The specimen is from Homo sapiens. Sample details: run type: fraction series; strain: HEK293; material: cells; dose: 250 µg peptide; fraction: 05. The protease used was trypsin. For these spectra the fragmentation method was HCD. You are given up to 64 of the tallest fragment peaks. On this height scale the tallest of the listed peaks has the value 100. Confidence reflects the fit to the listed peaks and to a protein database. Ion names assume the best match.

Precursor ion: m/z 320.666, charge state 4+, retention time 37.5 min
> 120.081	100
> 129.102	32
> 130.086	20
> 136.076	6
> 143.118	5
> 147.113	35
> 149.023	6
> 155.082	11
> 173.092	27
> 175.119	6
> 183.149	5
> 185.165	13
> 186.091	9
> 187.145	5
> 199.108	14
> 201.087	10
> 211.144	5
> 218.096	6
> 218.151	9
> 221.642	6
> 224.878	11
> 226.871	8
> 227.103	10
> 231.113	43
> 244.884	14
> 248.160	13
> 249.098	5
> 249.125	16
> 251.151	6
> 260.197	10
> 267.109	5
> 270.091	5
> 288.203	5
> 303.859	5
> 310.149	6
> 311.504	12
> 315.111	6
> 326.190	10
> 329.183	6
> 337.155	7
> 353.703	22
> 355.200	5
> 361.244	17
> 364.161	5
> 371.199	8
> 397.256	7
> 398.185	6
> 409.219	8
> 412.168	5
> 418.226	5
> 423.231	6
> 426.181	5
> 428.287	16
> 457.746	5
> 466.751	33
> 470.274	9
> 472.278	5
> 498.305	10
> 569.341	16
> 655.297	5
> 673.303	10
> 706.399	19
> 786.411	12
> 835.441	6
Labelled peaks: 147.113 y1 +K; 260.197 y2 +L; 397.256 y3 +H; 498.305 y4 +T; 569.341 y5 +A; 706.399 y6 +H; 353.703 y6^2; 835.441 y7 +E; 418.226 y7^2; 466.751 y8^2 +P; 311.504 y8^3; 201.087 b2 +AE; 129.102 y1-H2O; 130.086 y1-NH3; 409.219 y7-H2O^2; 457.746 y8-H2O^2; 173.092 a2; 199.108 internal PE-CO; 227.103 internal PE; 249.098 internal EH-H2O; 251.151 internal HL; 267.109 internal EH; 310.149 internal HAT; 364.161 internal PEH; 673.303 internal PEHATH; 120.081 F immonium
Candidate peptides:
#1 AEFPEHATHLK - firm
PTMs: none | Chemical formula: C58H86N16O17 | Monoisotopic mass: 1278.6357 Da | Explained intensity: 56% | Backbone bonds with an ion: 9 of 10 | From protein: Serine/threonine-protein phosphatase 2A regulatory subunit B'' subunit alpha (PPP2R3A, Q06190) | Measured neutral mass: 1278.635 Da | Order not shown by the fragments: A1-E2